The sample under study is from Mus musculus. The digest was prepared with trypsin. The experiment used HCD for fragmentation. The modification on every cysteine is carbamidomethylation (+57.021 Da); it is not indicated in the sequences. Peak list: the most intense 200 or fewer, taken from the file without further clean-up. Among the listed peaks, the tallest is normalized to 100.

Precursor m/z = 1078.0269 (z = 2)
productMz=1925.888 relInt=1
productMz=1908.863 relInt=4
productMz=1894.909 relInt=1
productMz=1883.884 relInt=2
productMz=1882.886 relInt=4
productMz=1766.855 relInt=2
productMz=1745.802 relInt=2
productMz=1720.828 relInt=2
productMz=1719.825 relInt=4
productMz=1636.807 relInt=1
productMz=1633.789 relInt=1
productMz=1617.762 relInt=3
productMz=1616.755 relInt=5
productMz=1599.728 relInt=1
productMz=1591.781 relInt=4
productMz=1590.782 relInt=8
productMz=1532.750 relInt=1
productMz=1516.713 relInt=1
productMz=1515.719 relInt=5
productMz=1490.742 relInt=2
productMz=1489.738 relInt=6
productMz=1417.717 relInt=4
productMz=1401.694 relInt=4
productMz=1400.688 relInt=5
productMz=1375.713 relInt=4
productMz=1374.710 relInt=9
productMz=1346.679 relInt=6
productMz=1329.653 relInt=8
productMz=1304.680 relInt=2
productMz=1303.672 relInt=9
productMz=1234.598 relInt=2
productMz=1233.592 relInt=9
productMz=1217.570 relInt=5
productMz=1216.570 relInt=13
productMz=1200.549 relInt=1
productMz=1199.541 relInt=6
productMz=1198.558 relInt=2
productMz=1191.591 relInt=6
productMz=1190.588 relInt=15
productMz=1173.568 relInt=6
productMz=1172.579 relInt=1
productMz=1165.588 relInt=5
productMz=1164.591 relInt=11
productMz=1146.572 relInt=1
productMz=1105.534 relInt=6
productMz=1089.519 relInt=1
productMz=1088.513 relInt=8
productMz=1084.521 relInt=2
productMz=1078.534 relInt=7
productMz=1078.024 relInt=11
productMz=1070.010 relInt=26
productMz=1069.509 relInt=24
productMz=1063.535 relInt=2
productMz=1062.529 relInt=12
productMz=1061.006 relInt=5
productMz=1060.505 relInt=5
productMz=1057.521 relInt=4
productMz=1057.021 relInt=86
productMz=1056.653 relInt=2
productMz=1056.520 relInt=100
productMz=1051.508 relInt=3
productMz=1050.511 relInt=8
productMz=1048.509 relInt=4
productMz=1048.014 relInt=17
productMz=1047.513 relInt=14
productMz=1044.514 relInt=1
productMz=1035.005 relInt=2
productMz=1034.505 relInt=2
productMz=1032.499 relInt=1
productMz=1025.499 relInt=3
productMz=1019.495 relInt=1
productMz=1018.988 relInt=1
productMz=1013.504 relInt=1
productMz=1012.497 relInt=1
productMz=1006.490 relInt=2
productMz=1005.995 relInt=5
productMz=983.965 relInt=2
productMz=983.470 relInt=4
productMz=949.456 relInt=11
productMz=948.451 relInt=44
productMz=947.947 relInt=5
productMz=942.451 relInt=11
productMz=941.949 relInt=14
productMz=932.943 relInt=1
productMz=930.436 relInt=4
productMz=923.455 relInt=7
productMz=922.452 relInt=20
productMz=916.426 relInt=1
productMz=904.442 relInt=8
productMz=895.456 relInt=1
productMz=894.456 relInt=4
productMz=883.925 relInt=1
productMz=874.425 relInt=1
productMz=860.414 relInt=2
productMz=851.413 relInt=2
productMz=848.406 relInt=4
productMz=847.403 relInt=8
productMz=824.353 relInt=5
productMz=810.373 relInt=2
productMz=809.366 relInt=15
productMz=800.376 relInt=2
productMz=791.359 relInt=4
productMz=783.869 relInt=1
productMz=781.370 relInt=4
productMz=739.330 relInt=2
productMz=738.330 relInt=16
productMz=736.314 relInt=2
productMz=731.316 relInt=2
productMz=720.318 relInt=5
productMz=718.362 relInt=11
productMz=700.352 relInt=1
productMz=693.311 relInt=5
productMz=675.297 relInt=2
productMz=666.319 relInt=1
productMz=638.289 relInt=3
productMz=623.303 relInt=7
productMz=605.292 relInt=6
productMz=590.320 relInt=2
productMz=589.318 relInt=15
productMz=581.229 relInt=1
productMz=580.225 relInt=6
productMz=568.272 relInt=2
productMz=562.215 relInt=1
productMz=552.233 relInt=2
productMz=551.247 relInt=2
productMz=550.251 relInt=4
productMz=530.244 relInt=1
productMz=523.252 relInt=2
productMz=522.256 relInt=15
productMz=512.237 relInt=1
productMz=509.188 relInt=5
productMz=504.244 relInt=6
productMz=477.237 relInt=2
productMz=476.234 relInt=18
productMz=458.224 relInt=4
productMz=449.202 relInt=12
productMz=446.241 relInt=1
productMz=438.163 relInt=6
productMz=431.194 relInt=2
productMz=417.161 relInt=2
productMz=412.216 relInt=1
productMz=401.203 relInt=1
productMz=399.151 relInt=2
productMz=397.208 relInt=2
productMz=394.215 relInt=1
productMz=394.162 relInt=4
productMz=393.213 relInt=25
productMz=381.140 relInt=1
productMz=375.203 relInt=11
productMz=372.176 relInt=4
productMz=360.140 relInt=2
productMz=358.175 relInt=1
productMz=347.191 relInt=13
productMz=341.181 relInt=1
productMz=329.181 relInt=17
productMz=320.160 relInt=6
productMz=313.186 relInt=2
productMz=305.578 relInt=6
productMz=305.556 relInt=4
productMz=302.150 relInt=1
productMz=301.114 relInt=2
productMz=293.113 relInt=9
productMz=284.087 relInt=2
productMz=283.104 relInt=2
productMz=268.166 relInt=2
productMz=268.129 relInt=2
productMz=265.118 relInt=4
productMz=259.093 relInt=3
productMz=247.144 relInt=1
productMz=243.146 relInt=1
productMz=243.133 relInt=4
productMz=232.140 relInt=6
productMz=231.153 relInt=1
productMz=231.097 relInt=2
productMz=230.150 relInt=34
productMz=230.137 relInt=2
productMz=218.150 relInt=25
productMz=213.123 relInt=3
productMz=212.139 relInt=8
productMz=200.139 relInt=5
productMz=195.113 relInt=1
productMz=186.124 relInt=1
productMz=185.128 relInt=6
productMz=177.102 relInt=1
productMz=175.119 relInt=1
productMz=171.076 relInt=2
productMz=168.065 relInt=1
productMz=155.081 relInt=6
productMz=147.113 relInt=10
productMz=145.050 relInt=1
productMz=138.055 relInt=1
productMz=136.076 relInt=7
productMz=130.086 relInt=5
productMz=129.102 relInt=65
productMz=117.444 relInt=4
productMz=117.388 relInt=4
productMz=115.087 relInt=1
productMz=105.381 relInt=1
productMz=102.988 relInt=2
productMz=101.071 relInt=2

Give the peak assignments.
mz,ion
147.113,y1
218.150,y2
347.191,y3
476.234,y4
589.318,y5
718.362,y6
847.403,y7
948.451,y8
1105.534,y9
1233.592,y10
1346.679,y11
1417.717,y12
1532.750,y13
1633.789,y14
1925.888,y16
230.150,b2
393.213,b3
522.256,b4
623.303,b5
738.330,b6
809.366,b7
922.452,b8
1050.511,b9
783.869,b13++
129.102,y1-H2O
130.086,y1-NH3
200.139,y2-H2O
329.181,y3-H2O
458.224,y4-H2O
700.352,y6-H2O
930.436,y8-H2O
1088.513,y9-NH3
1216.570,y10-NH3
1329.653,y11-NH3
1400.688,y12-NH3
1515.719,y13-NH3
1616.755,y14-NH3
1745.802,y15-NH3
1908.863,y16-NH3
1018.988,y17-NH3++
212.139,b2-H2O
213.123,b2-NH3
375.203,b3-H2O
504.244,b4-H2O
605.292,b5-H2O
720.318,b6-H2O
791.359,b7-H2O
904.442,b8-H2O
1032.499,b9-H2O
781.370,a7
894.456,a8
1069.509,precursor-NH3++
1078.024,precursor++
185.128,internal AI
231.097,internal ET
243.133,internal EL
259.093,internal EE
265.118,internal YE-CO
293.113,internal YE
313.186,internal AIQ
360.140,internal TEE
372.176,internal EEL
394.162,internal YET
401.203,internal TDAI
417.161,internal ETDA
509.188,internal YETD
101.071,imm(Q)
136.076,imm(Y)
231.153,b2 isotope
394.215,b3 isotope
477.237,y4 isotope
590.320,y5 isotope
739.330,b6 isotope
810.373,b7 isotope
848.406,y7 isotope
895.456,a8 isotope
923.455,b8 isotope
949.456,y8 isotope
1019.495,y17-NH3++ isotope
1051.508,b9 isotope
1070.010,precursor-NH3++ isotope
1078.534,precursor++ isotope
1089.519,y9-NH3 isotope
1217.570,y10-NH3 isotope
1234.598,y10 isotope
1401.694,y12-NH3 isotope
1516.713,y13-NH3 isotope
1617.762,y14-NH3 isotope

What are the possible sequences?
1. TKYETDAIQR(cit)TEELEEAK (prob. 0.90)

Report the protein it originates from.
Myosin-2 (Myh2, G3UW82), residues 1380 to 1397 (shared; other genes: 7).